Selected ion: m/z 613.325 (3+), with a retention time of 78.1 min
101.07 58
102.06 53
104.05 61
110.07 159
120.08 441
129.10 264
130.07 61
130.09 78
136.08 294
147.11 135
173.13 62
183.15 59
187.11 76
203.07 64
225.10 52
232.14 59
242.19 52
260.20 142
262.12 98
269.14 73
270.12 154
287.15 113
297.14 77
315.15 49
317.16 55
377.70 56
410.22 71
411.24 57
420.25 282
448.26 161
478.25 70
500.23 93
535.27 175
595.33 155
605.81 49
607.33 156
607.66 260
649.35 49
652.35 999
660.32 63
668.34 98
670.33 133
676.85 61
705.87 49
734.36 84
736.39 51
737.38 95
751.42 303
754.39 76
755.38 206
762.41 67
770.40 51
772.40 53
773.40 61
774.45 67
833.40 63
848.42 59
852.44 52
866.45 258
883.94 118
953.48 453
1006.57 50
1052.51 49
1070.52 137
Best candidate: QWLKESISDVGFGMLK, 0.99
Formula: C84H132N20O24S
Cleavages seen: 11 of 15
Residues the ladder does not order: Q1-W2, K4-S6, G13-M14
Peaks accounted for: y1 147.11 | y2 260.20 | y4 448.26 | y5 595.33 | y6 652.35 | y7 751.42 | y8 866.45 | y9 953.48 | y13^2 705.87 | y14^2 762.41 | b2 315.15 | b6 772.40 | y1-H2O 129.10 | y1-NH3 130.09 | y2-H2O 242.19 | b2-H2O 297.14 | b3-H2O 410.22 | b5-NH3 668.34 | b6-H2O 754.39 | b6-NH3 755.38 | b6-H2O^2 377.70 | b8-NH3^2 478.25 | b9-NH3 1070.52 | b9-H2O^2 535.27 | a1 101.07 | a2 287.15 | precursor-H2O^3 607.33 | precursor-NH3^3 607.66 | int SD 203.07 | int GFG 262.12 | Imm-E 102.06 | Imm-M 104.05 | Imm-F 120.08

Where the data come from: The origin of the sample is Homo sapiens. Sample details: extract: whole proteome; method: triplex SILAC (light/medium/heavy), basic reversed-phase fractionation, Q Exactive; silac mix: light DMSO, medium lenalidomide 1 uM, heavy lenalidomide 10 uM; fraction: 23. The protease here was trypsin. For these spectra the fragmentation method was HCD.